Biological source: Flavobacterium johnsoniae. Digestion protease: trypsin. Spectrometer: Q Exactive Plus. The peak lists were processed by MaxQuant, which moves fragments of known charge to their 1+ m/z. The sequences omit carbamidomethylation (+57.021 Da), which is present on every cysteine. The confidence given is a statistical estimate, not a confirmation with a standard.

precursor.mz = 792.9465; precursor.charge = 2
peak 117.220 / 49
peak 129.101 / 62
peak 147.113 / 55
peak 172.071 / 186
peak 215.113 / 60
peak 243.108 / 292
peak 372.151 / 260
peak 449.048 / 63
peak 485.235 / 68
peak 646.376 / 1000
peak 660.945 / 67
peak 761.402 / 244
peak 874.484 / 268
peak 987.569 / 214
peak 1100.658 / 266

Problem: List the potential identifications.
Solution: NGAEILLLDPSTITK (very strong)

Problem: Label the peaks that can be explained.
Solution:
147.113	y1 +K
646.376	y6
761.402	y7 +D
874.484	y8 +L
987.569	y9 +L
1100.658	y10 +L
172.071	b2 +NG
243.108	b3 +A
372.151	b4 +E
485.235	b5 +I
129.101	y1-H2O
215.113	a3